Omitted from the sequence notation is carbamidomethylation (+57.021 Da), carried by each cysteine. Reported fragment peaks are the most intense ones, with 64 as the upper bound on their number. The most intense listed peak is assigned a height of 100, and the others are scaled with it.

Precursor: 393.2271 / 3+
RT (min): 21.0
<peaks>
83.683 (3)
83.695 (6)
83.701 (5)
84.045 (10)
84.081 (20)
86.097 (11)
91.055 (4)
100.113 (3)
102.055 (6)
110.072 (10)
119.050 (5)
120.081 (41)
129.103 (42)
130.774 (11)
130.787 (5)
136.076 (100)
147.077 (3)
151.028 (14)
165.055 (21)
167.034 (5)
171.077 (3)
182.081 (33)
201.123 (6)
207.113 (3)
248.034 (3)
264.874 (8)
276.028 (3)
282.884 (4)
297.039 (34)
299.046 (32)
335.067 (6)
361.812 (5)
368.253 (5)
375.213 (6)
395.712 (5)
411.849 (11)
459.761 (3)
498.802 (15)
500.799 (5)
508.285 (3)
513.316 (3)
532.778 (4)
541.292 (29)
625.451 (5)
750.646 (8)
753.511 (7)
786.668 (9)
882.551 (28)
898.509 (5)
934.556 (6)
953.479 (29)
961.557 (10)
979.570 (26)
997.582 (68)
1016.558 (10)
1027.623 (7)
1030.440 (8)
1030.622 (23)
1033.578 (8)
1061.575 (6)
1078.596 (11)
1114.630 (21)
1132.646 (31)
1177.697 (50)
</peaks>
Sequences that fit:
1. VKRLKQENY (prob. 99%)
PTMs: none; Mass error: -1.7 ppm; Share of listed intensity explained: 30%; Backbone bonds with an ion: 5 of 8; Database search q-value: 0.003; Protein: Rab11 family-interacting protein 4 (RAB11FIP4, Q86YS3); Position in protein: 546-554; Taxon: Homo sapiens
Annotation:
182.081  y1+
1078.596  y8+
625.451  b5+
753.511  b6+
882.551  b7+
498.802  b8++
1061.575  y8-NH3+
368.253  b6-H2O++
979.570  b8-NH3+
84.045  imm E-H2O
84.081  imm K-NH3
86.097  imm L/I
102.055  imm E
136.076  imm Y

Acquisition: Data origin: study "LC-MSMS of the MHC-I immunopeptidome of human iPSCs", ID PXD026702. Species sampled: Homo sapiens. Enzyme field: none; sample not digested. The spectra were recorded on Q Exactive HF.